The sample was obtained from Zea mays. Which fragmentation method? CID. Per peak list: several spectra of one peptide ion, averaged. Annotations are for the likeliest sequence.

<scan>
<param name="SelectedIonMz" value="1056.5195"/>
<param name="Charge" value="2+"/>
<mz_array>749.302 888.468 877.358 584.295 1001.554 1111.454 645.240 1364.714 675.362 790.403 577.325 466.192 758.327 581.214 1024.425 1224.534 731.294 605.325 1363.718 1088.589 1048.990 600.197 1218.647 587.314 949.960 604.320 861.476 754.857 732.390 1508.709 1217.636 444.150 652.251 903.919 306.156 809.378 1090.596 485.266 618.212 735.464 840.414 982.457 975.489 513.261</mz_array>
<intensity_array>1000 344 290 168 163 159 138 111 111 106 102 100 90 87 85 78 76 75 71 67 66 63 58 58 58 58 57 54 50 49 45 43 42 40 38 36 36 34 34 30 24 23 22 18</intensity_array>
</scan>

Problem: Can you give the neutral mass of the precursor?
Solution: Mass (neutral) 2111.024 Da, computed as (m/z − 1.00728) × 2.

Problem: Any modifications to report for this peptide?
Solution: Yes. Reportable: carbamidomethylation on C17.

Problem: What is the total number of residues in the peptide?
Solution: The peptide has 20 residues.

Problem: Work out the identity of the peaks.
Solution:
y3	306.156
y4	466.192
y5	581.214
y6	652.251
y7	749.302
y8	877.358
y9	1024.425
y10	1111.454
y11	1224.534
b5	604.320
b6	675.362
b7	732.390
b9	888.468
b10	1001.554
b11	1088.589
b13	1363.718
y7-H2O	731.294
b12-H2O	1217.636
internal-PADC(cam)	444.150
internal-PADC(cam)SS	618.212
b12-H2O iso1	1218.647
b13 iso1	1364.714

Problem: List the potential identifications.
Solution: VLYDLAGGVLSFQPADC(cam)SSI
How sure: almost certain

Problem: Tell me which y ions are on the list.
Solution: y3, y4, y5, y6, y7, y8, y9, y10 and y11.